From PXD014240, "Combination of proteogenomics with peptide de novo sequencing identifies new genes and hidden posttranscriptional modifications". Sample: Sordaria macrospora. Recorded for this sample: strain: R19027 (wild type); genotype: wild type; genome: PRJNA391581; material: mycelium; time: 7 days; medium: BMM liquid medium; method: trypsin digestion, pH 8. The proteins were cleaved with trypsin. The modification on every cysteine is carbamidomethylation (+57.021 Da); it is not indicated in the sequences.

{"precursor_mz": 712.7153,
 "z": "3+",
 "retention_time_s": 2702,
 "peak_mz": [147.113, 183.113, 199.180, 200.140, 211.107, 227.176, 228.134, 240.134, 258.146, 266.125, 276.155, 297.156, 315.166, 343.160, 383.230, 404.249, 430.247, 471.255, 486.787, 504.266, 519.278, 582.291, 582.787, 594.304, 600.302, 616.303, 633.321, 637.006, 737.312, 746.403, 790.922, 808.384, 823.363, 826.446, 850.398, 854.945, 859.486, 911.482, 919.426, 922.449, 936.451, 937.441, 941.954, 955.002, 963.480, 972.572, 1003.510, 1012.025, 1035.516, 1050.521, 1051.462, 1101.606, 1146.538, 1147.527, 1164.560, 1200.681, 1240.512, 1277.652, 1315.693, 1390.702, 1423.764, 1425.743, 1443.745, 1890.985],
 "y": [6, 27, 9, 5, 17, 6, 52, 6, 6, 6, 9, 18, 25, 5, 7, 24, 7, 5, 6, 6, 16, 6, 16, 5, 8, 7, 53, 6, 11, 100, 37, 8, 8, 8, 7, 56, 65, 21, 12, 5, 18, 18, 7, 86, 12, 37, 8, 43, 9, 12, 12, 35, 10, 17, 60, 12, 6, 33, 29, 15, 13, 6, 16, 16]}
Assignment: LNSLGAHQDVELLLNDKEK
How sure: 0.99
Close rivals: none close
Calculated mass: 2135.1222 Da; Matched intensity: 81%; Cleavages seen: 16 of 18; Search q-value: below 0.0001; Protein: L-lactate dehydrogenase (SMACR_01412, A0A8S8ZVU1)
Interpreted peaks: y1+ (147.113), internal-LL-CO (199.180), a2+ (200.140), b2-NH3+ (211.107), internal-LL (227.176), b2+ (228.134), y2-H2O+ (258.146), internal-HQ (266.125), y2+ (276.155), b3-H2O+ (297.156), b3+ (315.166), internal-QDV (343.160), y3+ (404.249), y7++ (430.247), internal-LNDK (471.255), y8++ (486.787), y4+ (519.278), b11++ (582.787), y5+ (633.321), y17+++ (637.006), y6+ (746.403), y13++ (790.922), y15++ (854.945), y7+ (859.486), y16++ (911.482), b9-NH3+ (919.426), b9+ (936.451), y17++ (955.002), y8+ (972.572), y18-NH3++ (1003.510), y18++ (1012.025), b10+ (1035.516), y9+ (1101.606), b11-H2O+ (1146.538), b11-NH3+ (1147.527), b11+ (1164.560), y10+ (1200.681), b12+ (1277.652), y11+ (1315.693), y12-H2O+ (1425.743), y17-H2O+ (1890.985)